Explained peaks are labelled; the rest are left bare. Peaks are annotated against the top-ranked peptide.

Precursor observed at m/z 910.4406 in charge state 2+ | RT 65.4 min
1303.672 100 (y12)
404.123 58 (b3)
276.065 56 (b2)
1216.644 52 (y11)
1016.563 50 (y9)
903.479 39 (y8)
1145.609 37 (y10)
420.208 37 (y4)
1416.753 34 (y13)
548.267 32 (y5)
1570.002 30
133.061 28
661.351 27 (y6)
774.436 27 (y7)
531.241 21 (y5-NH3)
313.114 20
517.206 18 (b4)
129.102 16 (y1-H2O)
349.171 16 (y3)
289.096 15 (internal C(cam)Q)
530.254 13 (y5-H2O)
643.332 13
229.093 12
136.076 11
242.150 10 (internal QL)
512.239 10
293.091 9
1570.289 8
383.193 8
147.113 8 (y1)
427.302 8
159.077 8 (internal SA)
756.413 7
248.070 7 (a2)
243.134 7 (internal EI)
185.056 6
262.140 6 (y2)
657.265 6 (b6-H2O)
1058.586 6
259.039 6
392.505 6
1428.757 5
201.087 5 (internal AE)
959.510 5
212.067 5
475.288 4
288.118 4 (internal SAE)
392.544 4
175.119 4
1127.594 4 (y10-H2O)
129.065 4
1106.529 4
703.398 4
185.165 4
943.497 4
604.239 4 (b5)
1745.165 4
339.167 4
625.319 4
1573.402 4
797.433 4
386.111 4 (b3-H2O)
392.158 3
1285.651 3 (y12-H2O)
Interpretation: DC(cam)QLSAEIELLQASDK (99%)
Elemental formula: C75H126N20O30S | Monoisotopic mass: 1818.8669 Da | Cleavages seen: 14 of 15

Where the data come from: The sample was prepared from Schistosoma mansoni. Conditions of this sample: material: esophageal fragment; time: adult, 45 days after mouse infection. Enzyme: trypsin.